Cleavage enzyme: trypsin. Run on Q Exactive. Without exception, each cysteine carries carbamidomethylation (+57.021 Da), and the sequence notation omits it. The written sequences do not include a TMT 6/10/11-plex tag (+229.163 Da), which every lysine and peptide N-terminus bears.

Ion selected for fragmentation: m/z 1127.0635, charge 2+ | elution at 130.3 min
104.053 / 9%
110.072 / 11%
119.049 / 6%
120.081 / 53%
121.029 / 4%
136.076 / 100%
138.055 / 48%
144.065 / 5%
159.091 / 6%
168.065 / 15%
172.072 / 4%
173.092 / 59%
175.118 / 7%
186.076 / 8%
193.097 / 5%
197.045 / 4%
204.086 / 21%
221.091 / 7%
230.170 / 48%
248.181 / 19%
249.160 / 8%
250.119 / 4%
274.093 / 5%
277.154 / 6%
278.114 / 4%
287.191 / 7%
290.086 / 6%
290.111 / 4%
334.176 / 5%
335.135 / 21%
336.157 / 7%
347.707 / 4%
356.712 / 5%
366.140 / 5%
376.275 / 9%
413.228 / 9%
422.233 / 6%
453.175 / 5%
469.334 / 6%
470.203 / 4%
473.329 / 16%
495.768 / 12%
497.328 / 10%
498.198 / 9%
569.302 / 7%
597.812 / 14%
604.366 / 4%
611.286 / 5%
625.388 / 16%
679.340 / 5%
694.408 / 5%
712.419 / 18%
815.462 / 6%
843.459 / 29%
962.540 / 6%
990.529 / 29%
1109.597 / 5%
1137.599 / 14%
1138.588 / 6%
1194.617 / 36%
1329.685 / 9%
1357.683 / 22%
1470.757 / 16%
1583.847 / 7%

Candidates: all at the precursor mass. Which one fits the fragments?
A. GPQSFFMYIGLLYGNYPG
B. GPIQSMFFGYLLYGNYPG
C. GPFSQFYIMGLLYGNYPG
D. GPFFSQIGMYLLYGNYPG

The answer is B, GPIQSMFFGYLLYGNYPG. Tally of matched b and y ions: 6 for A, 13 for B, 6 for C and 7 for D.

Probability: 99%
Marked peaks:
- 136.076: imm Y
- 173.092: y2
- 120.081: imm F
- 230.170: whole tag
- 1194.617: b9
- 843.459: b6
- 990.529: b7
- 1357.683: b10
- 335.135: int(YGN)
- 712.419: b5
- 625.388: b4
- 1470.757: b11
- 1137.599: b8
- 497.328: b3
- 104.053: imm M
- 1329.685: a10
- 498.198: int(YGNY)
- 249.160: int(YL-CO)
- 287.191: b1
- 221.091: int(GY)
- 1583.847: b12
- 336.157: y3
- 815.462: a6
- 469.334: a3
- 277.154: int(YL)
- 193.097: int(GY-CO)
- 334.176: int(GYL)
- 1109.597: a8
- 694.408: b5-H2O
- 250.119: int(NY-CO)
- 172.072: int(GN)
- 278.114: int(NY)